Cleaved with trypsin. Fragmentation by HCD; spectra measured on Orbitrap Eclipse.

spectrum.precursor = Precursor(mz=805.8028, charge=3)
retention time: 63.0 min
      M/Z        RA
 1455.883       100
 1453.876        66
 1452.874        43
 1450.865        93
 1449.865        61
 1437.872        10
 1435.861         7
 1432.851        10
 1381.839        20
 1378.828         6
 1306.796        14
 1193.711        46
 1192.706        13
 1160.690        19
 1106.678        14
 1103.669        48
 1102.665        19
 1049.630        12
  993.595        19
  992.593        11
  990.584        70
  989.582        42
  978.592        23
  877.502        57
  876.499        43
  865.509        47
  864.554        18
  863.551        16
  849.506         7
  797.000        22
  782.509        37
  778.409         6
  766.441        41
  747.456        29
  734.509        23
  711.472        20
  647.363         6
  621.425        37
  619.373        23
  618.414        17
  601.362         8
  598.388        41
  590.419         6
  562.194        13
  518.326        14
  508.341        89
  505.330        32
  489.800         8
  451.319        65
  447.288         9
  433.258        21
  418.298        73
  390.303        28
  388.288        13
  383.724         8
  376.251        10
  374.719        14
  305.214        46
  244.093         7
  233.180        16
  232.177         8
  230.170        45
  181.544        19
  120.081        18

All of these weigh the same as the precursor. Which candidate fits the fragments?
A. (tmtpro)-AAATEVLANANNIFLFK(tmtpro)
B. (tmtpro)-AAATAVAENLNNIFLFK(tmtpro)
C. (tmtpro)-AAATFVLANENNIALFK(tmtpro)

Candidate C. Ion matches (b and y): 7 for A, 7 for B and 12 for C.

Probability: 0.99
Fragment ions: 451.319 [y1], 865.509 [b6], 305.214 [whole tag], 766.441 [b5], 598.388 [y2], 782.509 [y4], 978.592 [b7], 619.373 [b4], 711.472 [y3], 120.081 [imm. F], 518.326 [b3], 1049.630 [b8], 376.251 [b1], 447.288 [b2], 601.362 [b4-H2O]